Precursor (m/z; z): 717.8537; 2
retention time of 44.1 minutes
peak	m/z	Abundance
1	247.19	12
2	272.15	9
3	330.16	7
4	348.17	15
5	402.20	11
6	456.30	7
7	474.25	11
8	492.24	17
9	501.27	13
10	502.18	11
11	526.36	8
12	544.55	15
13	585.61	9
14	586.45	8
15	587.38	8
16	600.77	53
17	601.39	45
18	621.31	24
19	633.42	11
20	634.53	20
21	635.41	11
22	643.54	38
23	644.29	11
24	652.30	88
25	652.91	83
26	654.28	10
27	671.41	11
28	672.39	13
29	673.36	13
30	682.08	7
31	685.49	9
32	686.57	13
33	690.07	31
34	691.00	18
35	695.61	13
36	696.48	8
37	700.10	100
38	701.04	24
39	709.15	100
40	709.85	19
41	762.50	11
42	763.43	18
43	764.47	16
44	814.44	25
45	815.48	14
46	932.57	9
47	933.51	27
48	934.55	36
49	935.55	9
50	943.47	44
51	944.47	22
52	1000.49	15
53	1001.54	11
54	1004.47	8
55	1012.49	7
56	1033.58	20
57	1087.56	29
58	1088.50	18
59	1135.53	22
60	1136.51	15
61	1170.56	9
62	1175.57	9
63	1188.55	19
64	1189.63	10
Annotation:
ion	m/z
y2 +DL	247.19
y3 +T	348.17
y5 +GS	492.24
y6 +E	621.31
y10	1135.53
b6	814.44
b7 +E	943.47
b8 +G	1000.49
b9 +S	1087.56
b10 +T	1188.55
b11 2+ +D	652.30
y3-H2O	330.16
y5-H2O	474.25
b10-H2O	1170.56
a2	272.15
a5	685.49
precursor-H2O 2+	709.15
b6 iso1	815.48
b7 iso1	944.47
b8 iso1	1001.54
b9 iso1	1088.50
y10 iso1	1136.51
b10 iso1	1189.63
Proposed peptide: WIYHLTEGSTDL 0.99
Modified residues: none | Elemental formula: C66H95N15O21 | Error: +7.1 ppm | Explained intensity: 40% | Cleavages seen: 7 of 11 | Order not shown by the fragments: W1-I2, Y3-T6

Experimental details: Conditions of this sample: run type: standard; material: synthetic tryptic peptide pool. Note that the data were acquired on Orbitrap Fusion ETD with CID fragmentation. Fragment m/z values are accurate only to about 0.5. Sample: chemically synthesised peptides.